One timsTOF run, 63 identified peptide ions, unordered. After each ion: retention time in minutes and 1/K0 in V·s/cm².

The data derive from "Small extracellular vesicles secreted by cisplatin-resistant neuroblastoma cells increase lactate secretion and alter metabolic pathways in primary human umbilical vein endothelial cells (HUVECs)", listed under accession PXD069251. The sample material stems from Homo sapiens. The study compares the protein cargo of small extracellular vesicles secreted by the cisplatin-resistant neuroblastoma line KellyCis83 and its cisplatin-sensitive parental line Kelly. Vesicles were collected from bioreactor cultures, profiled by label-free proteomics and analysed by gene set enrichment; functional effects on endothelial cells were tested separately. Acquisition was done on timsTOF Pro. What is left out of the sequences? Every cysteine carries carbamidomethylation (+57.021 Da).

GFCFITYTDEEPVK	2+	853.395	40.0	1.063
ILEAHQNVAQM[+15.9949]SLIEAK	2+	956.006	23.5	1.170
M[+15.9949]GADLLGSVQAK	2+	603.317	25.4	0.926
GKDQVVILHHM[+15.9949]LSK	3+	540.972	13.3	0.822
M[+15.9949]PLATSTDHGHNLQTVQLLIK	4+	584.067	30.6	0.894
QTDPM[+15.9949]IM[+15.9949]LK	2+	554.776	18.9	0.881
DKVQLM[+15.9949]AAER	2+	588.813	11.4	0.897
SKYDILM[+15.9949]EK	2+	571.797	17.1	0.866
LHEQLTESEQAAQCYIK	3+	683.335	25.6	0.887
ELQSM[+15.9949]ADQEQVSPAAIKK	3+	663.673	17.5	0.922
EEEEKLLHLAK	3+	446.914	18.9	0.744
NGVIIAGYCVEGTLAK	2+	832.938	37.9	1.088
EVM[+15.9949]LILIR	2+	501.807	37.8	0.844
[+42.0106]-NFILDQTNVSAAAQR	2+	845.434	39.4	1.058
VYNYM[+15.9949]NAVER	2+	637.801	18.1	0.930
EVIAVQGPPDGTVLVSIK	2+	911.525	41.5	1.112
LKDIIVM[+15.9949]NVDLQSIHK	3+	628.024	30.1	0.881
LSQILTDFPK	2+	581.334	35.6	0.919
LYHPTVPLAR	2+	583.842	22.6	0.908
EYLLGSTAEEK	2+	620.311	22.4	0.938
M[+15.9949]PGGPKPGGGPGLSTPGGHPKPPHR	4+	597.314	10.8	0.908
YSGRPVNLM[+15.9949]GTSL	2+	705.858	26.8	0.959
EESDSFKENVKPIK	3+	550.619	14.3	0.829
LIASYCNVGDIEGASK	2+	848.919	29.7	1.043
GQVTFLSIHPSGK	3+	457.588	26.8	0.780
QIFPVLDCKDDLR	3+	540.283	34.5	0.842
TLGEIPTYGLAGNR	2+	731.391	33.9	0.977
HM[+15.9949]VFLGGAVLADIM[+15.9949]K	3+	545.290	38.1	0.862
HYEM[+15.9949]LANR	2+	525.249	9.4	0.853
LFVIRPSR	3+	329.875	20.2	0.710
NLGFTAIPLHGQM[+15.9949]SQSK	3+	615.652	29.2	0.855
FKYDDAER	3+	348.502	11.0	0.698
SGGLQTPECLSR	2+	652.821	20.5	0.919
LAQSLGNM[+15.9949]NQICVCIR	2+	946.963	31.1	1.117
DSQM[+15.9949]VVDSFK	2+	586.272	21.6	0.909
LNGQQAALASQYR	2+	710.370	28.9	0.970
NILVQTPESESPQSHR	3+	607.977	19.2	0.846
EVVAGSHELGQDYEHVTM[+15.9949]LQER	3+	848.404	26.6	1.016
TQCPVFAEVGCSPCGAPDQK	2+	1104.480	29.0	1.193
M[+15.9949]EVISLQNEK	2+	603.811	20.0	0.889
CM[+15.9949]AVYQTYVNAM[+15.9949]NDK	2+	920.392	22.8	1.091
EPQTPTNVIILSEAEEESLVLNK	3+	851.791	51.9	1.050
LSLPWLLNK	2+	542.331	47.9	0.843
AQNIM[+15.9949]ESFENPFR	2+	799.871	35.3	1.025
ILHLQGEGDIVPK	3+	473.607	27.1	0.811
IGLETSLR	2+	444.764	24.2	0.806
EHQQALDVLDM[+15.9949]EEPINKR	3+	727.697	25.3	0.941
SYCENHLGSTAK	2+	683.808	9.7	0.969
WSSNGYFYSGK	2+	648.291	26.1	0.920
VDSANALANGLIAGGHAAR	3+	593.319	28.4	0.882
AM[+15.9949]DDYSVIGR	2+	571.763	20.2	0.869
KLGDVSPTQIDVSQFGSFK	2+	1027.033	38.8	1.181
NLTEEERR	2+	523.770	9.0	0.855
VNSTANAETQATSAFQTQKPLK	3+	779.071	23.4	1.001
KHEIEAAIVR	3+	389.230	11.5	0.769
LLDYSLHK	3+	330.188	19.8	0.693
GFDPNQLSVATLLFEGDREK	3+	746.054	49.9	1.005
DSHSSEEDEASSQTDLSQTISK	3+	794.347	20.0	0.907
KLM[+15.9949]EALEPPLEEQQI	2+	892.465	36.0	1.112
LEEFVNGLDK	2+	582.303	28.4	0.885
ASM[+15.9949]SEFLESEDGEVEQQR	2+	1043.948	25.6	1.142
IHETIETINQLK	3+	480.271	23.1	0.772
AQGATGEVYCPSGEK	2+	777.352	14.1	0.996